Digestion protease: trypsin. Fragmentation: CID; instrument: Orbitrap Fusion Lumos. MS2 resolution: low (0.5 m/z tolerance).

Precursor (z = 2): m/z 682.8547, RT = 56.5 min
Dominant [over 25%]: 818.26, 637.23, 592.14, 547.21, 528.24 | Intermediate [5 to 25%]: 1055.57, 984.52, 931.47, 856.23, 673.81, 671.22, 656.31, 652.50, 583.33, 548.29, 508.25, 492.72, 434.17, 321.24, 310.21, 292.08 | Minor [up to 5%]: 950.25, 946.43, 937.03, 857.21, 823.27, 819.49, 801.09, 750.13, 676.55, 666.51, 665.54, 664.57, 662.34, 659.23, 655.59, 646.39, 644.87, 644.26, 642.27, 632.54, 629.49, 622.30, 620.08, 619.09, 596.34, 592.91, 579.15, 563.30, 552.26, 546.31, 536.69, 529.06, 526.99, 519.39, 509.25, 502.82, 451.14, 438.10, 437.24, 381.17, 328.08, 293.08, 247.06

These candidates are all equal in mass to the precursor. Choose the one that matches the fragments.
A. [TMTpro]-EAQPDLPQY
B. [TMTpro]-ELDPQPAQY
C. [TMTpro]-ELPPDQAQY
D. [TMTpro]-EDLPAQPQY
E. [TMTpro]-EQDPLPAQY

C.

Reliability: 99%
Interpreted peaks:
b2 547.21
y7 818.26
precursor-H2O(2+) 673.81
b7 1055.57
b1 434.17
y8 931.47
b6 984.52
y2 310.21
y2-H2O 292.08
b2 13C 548.29
y3 381.17
a2 519.39
b3 644.26